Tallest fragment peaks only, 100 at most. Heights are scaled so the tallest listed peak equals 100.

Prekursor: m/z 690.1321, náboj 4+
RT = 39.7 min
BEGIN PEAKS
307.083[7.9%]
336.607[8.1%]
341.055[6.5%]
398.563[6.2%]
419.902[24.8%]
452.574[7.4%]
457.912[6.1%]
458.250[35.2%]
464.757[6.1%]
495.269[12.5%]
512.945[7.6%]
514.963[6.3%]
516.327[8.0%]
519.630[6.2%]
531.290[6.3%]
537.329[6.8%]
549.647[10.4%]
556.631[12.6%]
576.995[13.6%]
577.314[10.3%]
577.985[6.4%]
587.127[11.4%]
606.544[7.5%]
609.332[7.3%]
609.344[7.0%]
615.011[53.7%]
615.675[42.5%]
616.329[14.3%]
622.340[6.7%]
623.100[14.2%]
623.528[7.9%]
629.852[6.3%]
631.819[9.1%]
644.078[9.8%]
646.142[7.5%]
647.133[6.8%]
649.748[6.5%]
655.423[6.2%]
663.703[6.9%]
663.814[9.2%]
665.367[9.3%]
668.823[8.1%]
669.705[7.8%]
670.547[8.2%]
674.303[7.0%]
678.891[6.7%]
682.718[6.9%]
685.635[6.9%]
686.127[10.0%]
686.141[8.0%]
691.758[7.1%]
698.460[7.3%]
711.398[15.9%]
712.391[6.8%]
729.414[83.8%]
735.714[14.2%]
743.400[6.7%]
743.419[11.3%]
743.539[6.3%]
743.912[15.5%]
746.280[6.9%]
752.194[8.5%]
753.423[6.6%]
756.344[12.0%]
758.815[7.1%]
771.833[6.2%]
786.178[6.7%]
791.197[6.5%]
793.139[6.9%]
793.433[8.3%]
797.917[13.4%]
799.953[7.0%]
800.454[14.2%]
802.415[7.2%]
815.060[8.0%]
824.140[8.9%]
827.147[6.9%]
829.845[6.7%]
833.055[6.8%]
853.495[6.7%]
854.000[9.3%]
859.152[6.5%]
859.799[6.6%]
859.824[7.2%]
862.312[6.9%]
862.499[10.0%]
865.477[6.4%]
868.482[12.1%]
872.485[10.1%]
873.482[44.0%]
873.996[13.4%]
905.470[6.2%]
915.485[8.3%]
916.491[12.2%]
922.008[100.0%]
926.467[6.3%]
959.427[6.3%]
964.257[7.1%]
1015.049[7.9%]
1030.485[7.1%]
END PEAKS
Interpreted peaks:
- y9+++, 419.902
- y11++ +ID, 743.400
- y12++ +L, 799.953
- y13++ +F, 873.482
- y14++ +P, 922.008
- y14+++, 615.011
- y15++ +W, 1015.049
- y19++++, 622.340
- b6, 616.329
- b7 +L, 729.414
- b8 +W, 915.485
- b8++, 458.250
- b7-H2O, 711.398
- b7-NH3, 712.391
Interpretation: TGIKESLWPFLIDKRWRQTVFH
Match confidence: highly likely
Other candidates: nothing close
Modifications: none
Molecular formula: C131H197N35O31
Theoretical neutral mass: 2756.4915 Da
Bond coverage: 8 of 21
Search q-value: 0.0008
From protein: Methionine adenosyltransferase 2 subunit beta (Mat2b, Q99LB6)
Position in protein: 313-334
Neutral mass: 2756.499 Da
Order taken from the database: T1-I3, K4-S6, I12-D13, K14-H22

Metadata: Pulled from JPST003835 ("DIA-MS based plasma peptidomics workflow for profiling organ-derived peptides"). organism=Mus musculus. Conditions of this sample: material: kidney; extract: endogenous peptide extract. Proteolytic digestion was not part of the sample preparation. MS instrument: timsTOF HT.